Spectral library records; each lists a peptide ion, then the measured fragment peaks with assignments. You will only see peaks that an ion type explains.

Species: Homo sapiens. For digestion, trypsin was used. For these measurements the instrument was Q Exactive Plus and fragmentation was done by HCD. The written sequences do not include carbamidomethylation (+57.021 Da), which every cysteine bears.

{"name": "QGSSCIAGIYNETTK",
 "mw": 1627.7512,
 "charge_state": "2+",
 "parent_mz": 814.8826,
 "mz_values": [129.102, 130.086, 133.043, 136.076, 147.113, 186.087, 248.160, 256.092, 273.119, 342.139, 343.125, 349.207, 360.150, 478.251, 592.294, 755.358, 805.875, 806.380, 868.448, 925.460, 996.497, 1109.589],
 "intensity_values": [24, 16, 24, 31, 23, 24, 26, 24, 18, 32, 14, 36, 25, 18, 24, 63, 19, 21, 17, 69, 100, 23],
 "annotation": ["y1-H2O", "y1-NH3", "immonium C(cam)", "immonium Y", "y1", "b2", "y2", "b3-NH3", "b3", "b4-H2O", "b4-NH3", "y3", "b4", "y4", "y5", "y6", "precursor-H2O 2+", "precursor-H2O 2+ M+1", "y7", "y8", "y9", "y10"]}
Reliability: confident

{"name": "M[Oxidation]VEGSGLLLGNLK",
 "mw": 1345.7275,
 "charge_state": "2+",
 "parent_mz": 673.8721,
 "mz_values": [102.055, 129.102, 130.086, 147.113, 183.112, 219.116, 247.111, 312.154, 376.152, 431.261, 544.345, 657.428, 971.582, 1082.616, 1100.630],
 "intensity_values": [5, 20, 5, 12, 14, 100, 25, 11, 15, 32, 17, 9, 22, 8, 20],
 "annotation": ["immonium E", "y1-H2O", "y1-NH3", "y1", "b2-CH4SO", "a2", "b2", "b3-CH4SO", "b3", "y4", "y5", "y6", "y10", "y11-H2O", "y11"]}
Reliability: confident

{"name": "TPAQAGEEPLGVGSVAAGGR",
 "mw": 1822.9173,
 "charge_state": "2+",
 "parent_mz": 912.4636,
 "mz_values": [169.098, 171.113, 199.109, 200.104, 252.132, 270.146, 289.163, 297.156, 398.204, 431.237, 451.230, 469.241, 554.256, 655.306, 674.360, 830.450, 943.538, 1040.585, 1169.631, 1426.732],
 "intensity_values": [5, 6, 21, 6, 5, 5, 6, 22, 23, 6, 7, 6, 5, 8, 20, 19, 7, 100, 27, 33],
 "annotation": ["internal-PA", "a2", "b2", "internal-AQ", "b3-H2O", "b3", "y3", "internal-PAQ", "b4", "y5", "b5-H2O", "b5", "internal-PAQAGE", "b7", "y8", "y10", "y11", "y12", "y13", "y16"]}
Reliability: confident